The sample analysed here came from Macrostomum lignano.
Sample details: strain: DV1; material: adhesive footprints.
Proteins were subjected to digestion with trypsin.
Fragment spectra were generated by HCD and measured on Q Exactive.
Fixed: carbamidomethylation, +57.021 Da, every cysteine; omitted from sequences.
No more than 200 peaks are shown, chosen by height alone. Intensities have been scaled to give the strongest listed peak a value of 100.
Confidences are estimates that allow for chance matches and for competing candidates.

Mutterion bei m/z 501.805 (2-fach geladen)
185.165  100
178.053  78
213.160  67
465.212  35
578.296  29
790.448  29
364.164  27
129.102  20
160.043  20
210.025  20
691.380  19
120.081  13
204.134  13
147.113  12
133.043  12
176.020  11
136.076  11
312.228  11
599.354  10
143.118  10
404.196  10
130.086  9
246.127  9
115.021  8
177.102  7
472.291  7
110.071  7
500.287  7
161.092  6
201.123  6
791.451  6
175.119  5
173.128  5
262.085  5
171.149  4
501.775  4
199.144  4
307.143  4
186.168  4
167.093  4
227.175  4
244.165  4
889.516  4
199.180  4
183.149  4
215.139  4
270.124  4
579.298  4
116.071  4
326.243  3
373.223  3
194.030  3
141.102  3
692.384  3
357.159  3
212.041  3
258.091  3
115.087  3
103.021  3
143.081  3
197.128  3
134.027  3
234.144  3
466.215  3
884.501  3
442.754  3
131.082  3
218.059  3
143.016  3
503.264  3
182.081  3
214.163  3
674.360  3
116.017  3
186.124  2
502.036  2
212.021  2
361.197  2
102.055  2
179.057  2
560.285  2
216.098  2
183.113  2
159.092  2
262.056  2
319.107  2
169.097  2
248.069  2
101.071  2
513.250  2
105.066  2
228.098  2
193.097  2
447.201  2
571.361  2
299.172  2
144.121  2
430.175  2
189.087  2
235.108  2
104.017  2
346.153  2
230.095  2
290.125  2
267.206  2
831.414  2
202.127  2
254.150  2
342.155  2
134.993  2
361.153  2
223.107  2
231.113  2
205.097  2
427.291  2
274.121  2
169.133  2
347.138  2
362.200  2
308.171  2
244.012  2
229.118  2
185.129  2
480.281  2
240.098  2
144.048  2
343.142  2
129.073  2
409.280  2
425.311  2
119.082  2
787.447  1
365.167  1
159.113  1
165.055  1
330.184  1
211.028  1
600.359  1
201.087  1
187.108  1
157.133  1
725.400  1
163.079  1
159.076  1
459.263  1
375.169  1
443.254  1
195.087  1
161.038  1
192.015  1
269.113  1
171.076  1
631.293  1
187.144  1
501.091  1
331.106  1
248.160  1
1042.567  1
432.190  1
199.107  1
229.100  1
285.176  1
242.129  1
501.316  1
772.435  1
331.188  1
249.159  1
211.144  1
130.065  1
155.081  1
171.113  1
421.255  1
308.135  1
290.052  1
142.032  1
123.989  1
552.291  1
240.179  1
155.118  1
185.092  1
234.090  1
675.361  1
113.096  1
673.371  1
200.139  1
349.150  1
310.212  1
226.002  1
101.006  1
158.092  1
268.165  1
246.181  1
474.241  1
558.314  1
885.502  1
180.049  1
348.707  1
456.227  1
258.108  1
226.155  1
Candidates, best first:
  IVVIITCGK, probability 99%
PTMs: only the fixed ones
Intensity explained: 49%
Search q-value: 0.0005
Order not fixed by the main ion series: none
Peak identities:
y1: 147.113
y2: 204.134
y3: 364.164
y4: 465.212
y5: 578.296
y6: 691.380
y7: 790.448
y8: 889.516
b2: 213.160
b3: 312.228
b4: 425.311
y1-H2O: 129.102
y1-NH3: 130.086
y2-H2O: 186.124
y2-NH3: 187.108
y3-H2O: 346.153
y3-NH3: 347.138
y4-H2O: 447.201
y5-H2O: 560.285
y6-H2O: 673.371
y6-NH3: 674.360
y7-H2O: 772.435
a2: 185.165
int VV-CO: 171.149
int IT-CO: 187.144
int IT-H2O: 197.128
int VV: 199.144
int II-CO: 199.180
int IT: 215.139
int CG: 218.059
int II: 227.175
int TC-CO: 234.090
int TC: 262.085
int TCG: 319.107
int VII: 326.243
int ITC-H2O: 357.159
int ITC: 375.169
int VIIT: 427.291
int ITCG: 432.190
immonium C(cam): 133.043
a2 13C: 186.168
b2 13C: 214.163
y3 13C: 365.167
y4 13C: 466.215
y5 13C: 579.298
y6-NH3 13C: 675.361
y6 13C: 692.384
y7 13C: 791.451